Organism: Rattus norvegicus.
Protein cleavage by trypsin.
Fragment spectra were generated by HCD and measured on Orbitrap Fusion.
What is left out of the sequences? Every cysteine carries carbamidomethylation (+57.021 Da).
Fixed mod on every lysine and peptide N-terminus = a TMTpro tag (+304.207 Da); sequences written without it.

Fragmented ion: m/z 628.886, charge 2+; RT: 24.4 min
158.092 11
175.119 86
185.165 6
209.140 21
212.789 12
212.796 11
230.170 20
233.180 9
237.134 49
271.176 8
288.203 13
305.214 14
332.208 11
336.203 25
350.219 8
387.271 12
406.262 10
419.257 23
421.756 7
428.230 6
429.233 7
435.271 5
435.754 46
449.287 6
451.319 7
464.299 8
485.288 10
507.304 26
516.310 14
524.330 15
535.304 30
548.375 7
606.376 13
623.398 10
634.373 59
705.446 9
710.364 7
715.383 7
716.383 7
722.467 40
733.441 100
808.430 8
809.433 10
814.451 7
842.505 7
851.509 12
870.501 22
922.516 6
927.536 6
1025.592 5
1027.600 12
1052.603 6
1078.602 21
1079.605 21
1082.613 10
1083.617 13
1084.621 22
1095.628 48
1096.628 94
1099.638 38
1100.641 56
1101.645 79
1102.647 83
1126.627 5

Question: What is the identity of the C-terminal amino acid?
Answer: Arginine, i.e. R.

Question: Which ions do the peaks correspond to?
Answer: 158.092 y1-NH3, 175.119 y1, 271.176 y2-NH3, 288.203 y2, 305.214 tag ion, 336.203 internal VVH, 350.219 internal HVI, 387.271 y3, 406.262 b1, 435.271 internal VVHV, 435.754 b5²⁺, 449.287 internal VHVI, 485.288 b6²⁺, 524.330 y4, 535.304 b2, 606.376 a3, 623.398 y5, 634.373 b3, 705.446 y6-NH3, 722.467 y6, 733.441 b4, 842.505 a5, 851.509 y7, 870.501 b5

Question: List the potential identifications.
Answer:
  TEVVHVIR: 0.99

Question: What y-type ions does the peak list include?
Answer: y1, y2, y3, y4, y5, y6 and y7.

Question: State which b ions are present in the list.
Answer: b1, b2, b3, b4, b5 and b6.

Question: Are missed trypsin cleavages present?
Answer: No missed sites.

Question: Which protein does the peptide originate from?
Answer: Ankyrin-3 (Ank3, O70511), residues 2158 to 2165.